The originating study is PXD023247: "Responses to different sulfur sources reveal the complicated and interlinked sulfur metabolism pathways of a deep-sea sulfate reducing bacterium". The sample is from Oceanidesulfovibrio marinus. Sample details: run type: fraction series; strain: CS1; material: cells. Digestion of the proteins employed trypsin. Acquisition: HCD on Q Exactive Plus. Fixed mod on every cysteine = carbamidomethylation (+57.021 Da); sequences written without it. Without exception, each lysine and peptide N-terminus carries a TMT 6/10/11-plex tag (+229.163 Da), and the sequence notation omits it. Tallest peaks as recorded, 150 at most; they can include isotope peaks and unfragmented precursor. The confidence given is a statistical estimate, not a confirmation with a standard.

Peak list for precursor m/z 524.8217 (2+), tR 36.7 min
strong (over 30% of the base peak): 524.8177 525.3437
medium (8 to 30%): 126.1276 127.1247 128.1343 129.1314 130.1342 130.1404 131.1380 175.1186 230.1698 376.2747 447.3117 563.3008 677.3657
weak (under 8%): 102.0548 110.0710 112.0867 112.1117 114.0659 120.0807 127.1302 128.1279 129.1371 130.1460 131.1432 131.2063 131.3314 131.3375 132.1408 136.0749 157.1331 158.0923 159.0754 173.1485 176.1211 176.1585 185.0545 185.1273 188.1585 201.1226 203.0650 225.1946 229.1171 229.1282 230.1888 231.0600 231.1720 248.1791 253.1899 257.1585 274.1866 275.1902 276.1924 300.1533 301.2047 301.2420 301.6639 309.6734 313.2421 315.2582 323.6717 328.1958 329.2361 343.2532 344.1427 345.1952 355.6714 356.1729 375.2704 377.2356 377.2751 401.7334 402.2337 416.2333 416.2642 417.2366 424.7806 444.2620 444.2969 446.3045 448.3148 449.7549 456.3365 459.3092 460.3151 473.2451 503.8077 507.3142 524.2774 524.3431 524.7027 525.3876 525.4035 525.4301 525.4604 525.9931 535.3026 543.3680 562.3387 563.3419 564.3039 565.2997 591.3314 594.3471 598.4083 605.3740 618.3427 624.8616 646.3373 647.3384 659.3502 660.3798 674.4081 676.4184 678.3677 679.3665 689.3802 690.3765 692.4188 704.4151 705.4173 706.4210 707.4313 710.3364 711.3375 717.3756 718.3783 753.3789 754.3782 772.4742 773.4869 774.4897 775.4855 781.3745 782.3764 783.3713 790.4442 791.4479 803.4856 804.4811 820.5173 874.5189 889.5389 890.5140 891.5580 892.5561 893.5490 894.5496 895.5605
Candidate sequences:
* DVFLVAR (90%)
Molecular formula: C46[13C]4H82N11[15N]O12; Precursor error: +0.8 ppm; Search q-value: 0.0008; Residues whose order the peaks leave open: none
Ions assigned:
112.0867	Imm-R-NH3
120.0807	Imm-F
126.1276	reporter ion
127.1247	reporter ion
127.1302	reporter ion
128.1279	reporter ion
128.1343	reporter ion
129.1314	reporter ion
129.1371	reporter ion
130.1342	reporter ion
130.1404	reporter ion
130.1460	reporter ion
131.1380	reporter ion
131.1432	reporter ion
158.0923	y1-NH3
175.1186	y1
176.1211	y1 isotope
229.1282	y2-NH3
230.1698	intact tag
231.1720	intact tag isotope
328.1958	y3-NH3
345.1952	b1
416.2642	a2
444.2620	b2
524.8177	p^2+
591.3314	b3
605.3740	y5
676.4184	a4
704.4151	b4
705.4173	b4 isotope
706.4210	b4 2nd isotope
775.4855	a5
803.4856	b5
874.5189	b6
Apparently also in the isolation window: ADFM(+15.99)ALDDAK (3+, m/z 524.28): y1 376.2747, b2 416.2333, y2 447.3117, y3 562.3387, b3 563.3008, y4 677.3657, b4 710.3364, b5 781.3745, y5 790.4442